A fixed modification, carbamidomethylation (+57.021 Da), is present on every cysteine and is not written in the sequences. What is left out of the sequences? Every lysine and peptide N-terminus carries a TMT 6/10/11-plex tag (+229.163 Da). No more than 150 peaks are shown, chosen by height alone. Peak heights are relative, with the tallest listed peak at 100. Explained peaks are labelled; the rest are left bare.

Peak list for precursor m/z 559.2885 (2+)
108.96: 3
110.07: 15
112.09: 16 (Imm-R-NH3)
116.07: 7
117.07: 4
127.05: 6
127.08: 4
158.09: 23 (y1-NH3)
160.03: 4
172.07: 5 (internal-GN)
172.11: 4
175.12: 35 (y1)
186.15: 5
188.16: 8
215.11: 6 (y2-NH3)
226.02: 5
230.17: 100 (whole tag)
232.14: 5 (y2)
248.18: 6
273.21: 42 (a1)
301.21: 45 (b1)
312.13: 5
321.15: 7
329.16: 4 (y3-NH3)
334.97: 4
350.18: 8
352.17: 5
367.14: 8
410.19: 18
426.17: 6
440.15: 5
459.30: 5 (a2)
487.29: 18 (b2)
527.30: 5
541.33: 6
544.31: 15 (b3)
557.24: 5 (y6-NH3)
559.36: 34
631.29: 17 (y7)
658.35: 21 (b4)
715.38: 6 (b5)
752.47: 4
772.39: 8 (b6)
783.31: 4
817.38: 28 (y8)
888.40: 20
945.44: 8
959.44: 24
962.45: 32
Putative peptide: AWGNGGNGR
How sure: 0.99
Could also be: n/a
Modified residues: only the fixed ones
Elemental formula: C44[13C]4H73N16[15N]O14
Calculated monoisotopic mass: 1116.5627 Da
Precursor error: -0.3 ppm
Explained intensity: 60%
Cleavages seen: 8 of 8
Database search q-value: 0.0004
Protein match: Serine/threonine-protein kinase Nek9 (NEK9, Q8TD19)
Observed mass: 1116.562 Da
Order not fixed by the main ion series: none

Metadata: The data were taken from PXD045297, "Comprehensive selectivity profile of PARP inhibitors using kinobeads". The sample was prepared from Homo sapiens. Kinobeads competition pull-down with PARP inhibitors (olaparib, talazoparib, niraparib) in a lysate mix of human cell lines and placenta, in a 9-point dose-response with TMT quantification. The aim is to find kinase off-targets of each inhibitor. Sample conditions: material: lysate mix of HEK293, K-562, HepG2 cells and placenta; method: kinobeads pull-down, TMT labelled. Protein digestion was performed with trypsin.